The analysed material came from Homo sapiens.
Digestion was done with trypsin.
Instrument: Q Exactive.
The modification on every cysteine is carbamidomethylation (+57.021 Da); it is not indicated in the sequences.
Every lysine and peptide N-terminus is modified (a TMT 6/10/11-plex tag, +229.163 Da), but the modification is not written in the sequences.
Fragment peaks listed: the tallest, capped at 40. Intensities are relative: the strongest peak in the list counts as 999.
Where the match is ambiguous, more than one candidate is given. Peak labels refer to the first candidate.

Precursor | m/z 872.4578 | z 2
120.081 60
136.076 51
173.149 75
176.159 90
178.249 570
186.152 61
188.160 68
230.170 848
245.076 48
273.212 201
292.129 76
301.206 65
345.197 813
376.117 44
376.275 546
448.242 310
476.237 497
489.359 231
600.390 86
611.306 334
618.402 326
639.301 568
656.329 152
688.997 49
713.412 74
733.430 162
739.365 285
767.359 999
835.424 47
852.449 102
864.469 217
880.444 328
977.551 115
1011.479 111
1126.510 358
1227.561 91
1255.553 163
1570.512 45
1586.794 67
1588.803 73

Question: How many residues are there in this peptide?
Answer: 10 residues in total.

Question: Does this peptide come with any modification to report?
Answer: No modification to report.

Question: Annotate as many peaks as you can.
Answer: 376.275 (y1) | 489.359 (y2) | 618.402 (y3) | 733.430 (y4) | 864.469 (y5) | 977.551 (y6) | 345.197 (b1) | 476.237 (b2) | 639.301 (b3) | 767.359 (b4) | 880.444 (b5) | 1011.479 (b6) | 1126.510 (b7) | 1255.553 (b8) | 600.390 (y3-H2O) | 448.242 (a2) | 611.306 (a3) | 739.365 (a4) | 852.449 (a5) | 1227.561 (a8) | 245.076 (DE internal) | 292.129 (YQ internal) | 376.117 (MDE internal) | 136.076 (imm. Y) | 230.170 (tag ion)

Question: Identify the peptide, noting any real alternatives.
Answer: DMYQIMDEIK, confident

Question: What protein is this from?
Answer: Alanine--glyoxylate aminotransferase (AGXT, P21549), residues 52 to 61.